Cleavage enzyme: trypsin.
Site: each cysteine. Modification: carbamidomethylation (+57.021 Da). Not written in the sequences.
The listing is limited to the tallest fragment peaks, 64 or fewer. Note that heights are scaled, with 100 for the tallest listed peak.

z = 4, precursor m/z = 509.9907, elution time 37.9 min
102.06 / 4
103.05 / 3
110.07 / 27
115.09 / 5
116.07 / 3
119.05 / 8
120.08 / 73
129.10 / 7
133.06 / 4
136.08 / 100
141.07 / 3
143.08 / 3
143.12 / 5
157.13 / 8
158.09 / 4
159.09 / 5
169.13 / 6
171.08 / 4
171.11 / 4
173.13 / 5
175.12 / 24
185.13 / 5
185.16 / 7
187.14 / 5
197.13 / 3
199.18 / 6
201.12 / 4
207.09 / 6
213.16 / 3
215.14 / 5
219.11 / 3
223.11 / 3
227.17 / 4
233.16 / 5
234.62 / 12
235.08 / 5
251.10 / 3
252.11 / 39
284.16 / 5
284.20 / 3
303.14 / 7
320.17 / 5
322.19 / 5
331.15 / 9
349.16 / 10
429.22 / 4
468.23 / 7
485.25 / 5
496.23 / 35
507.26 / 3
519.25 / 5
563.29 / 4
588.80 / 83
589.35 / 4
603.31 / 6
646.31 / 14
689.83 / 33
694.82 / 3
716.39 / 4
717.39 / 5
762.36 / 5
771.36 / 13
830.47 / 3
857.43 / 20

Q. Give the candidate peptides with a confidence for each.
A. HNPFYSN(deam)YRPQFYFR, probability 99%

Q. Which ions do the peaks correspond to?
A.
136.08 imm. Y
588.80 y8^2
120.08 imm. F
252.11 b2
496.23 b4
689.83 y10^2
110.07 imm. H
175.12 y1
857.43 y6
646.31 y9^2
771.36 y11^2
349.16 b3
331.15 b3-H2O
468.23 a4
762.36 y11-H2O^2
235.08 b2-NH3
322.19 y2
320.17 int. YR
485.25 y3
158.09 y1-NH3
429.22 y6^2
507.26 y7^2
223.11 int. YS-CO
251.10 int. YS

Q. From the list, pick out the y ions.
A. y1, y2, y3, y6, y7, y8, y9, y10 and y11.

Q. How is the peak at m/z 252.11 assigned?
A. m/z 252.11 represents b2, namely the first 2 residues (HN), charge 1+.

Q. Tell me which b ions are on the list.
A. b2, b3 and b4.

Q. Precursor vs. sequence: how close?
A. Theoretical m/z = 509.9905, thus error = +0.4 ppm.